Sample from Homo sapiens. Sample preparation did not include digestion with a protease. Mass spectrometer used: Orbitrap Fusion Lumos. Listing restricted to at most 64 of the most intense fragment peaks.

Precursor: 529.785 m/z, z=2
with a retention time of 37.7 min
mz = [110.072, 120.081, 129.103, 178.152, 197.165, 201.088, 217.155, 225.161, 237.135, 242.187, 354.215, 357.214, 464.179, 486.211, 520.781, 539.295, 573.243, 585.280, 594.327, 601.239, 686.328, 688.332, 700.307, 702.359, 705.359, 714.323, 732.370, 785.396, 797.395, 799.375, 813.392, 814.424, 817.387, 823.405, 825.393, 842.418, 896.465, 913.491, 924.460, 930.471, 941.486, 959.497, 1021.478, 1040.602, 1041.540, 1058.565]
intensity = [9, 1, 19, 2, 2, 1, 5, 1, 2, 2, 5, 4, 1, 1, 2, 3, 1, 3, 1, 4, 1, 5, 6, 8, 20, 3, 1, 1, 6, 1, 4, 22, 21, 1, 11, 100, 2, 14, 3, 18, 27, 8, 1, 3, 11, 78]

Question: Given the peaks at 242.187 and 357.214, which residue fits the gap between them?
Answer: The step is 115.027; aspartate (D) has residue mass 115.027 and matches it.

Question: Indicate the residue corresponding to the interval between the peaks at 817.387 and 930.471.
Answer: The spacing comes out at 113.084. That corresponds to leucine or isoleucine (L/I), residue mass 113.084.

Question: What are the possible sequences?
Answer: KLDYGQHVV
Confidence: very strong

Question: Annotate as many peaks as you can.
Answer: 842.418 = b7, 1058.565 = p, 941.486 = b8, 814.424 = a7, 817.387 = y7, 705.359 = b6, 930.471 = y8, 913.491 = a8, 825.393 = b7-NH3, 110.072 = H immonium, 702.359 = y6, 354.215 = y3, 217.155 = y2, 688.332 = b6-NH3, 357.214 = b3, 539.295 = y5, 924.460 = b8-NH3, 242.187 = b2, 237.135 = int. HV, 520.781 = p-H2O^2+, 486.211 = int. YGQH, 799.375 = y7-H2O, 464.179 = int. DYGQ, 225.161 = b2-NH3